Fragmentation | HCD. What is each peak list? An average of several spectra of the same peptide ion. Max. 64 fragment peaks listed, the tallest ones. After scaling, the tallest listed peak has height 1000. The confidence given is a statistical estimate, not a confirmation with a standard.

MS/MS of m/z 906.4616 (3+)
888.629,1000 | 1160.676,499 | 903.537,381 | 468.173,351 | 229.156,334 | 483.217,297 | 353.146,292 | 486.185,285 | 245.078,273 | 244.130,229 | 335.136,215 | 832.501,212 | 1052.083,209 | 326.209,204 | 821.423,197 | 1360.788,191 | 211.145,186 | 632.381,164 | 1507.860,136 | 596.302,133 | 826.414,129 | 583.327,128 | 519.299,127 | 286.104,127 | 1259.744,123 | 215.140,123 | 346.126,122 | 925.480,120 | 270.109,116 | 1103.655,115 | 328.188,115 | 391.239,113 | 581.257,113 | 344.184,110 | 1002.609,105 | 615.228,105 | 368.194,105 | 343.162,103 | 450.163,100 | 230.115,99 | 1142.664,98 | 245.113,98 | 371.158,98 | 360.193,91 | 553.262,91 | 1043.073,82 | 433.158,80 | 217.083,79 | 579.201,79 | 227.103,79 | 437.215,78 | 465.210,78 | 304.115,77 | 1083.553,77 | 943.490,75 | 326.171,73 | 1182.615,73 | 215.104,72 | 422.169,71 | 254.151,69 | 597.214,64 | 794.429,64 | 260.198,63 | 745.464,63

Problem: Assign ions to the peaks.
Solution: 1160.676: y11+, 903.537: y8+, 468.173: b5-H2O+, 483.217: int(PGVND), 353.146: b4-H2O+, 486.185: b5+, 245.078: int(DE), 832.501: y7+, 1052.083: y20++, 1360.788: y13+, 632.381: y5+, 1507.860: y14+, 596.302: int(PGVNDL), 519.299: y4+, 286.104: int(STD-H2O), 1259.744: y12+, 346.126: int(TDE), 270.109: b3+, 1103.655: y10+, 391.239: y3+, 1002.609: y9+, 615.228: b6+, 368.194: int(PGVN), 343.162: a4+, 1142.664: y11-H2O+, 371.158: b4+, 1043.073: y20-H2O++, 433.158: int(STDE), 217.083: int(TD), 227.103: int(EP), 304.115: int(STD), 254.151: int(PGV), 597.214: b6-H2O+, 260.198: y2+, 745.464: y6+

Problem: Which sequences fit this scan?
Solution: E[Glu->pyro-Glu]ASTDEPGVNDLFTVGTVASILQMLK
Posterior probability: 99%

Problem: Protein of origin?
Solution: Lon protease (lon, P0A9M0), residues 57 to 82.

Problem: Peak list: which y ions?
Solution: y2, y3, y4, y5, y6, y7, y8, y9, y10, y11, y12, y13, y14 and y20.